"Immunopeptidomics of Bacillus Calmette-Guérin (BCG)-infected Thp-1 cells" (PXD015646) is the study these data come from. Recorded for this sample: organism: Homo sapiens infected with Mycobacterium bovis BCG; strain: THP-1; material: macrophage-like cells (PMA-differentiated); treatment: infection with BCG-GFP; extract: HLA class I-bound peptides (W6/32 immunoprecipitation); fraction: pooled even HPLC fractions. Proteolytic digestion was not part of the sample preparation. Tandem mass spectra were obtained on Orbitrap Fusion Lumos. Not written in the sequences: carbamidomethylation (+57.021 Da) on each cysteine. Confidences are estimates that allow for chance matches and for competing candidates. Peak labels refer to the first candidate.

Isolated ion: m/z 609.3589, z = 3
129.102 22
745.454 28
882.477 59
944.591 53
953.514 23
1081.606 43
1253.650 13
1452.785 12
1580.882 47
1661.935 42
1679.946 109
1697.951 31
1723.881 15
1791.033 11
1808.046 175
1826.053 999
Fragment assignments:
745.454 → y7
944.591 → y9
882.477 → b8
953.514 → b9
1081.606 → b10
1253.650 → b12
1452.785 → b14
1580.882 → b15
1679.946 → b16
129.102 → y1-H2O
1661.935 → b16-H2O
1826.053 → parent
Sequences that fit:
  PKRKAEGDAKGDKAKVK (prob. 90%)
Modifications: none
Theoretical neutral mass: 1825.0534 Da
Error: +0.8 ppm
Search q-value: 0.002
Source protein: Non-histone chromosomal protein HMG-17 (HMGN2, P05204)
Measured neutral mass: 1825.055 Da
Residues whose order the peaks leave open: P1-D8, G11-D12, K13-A14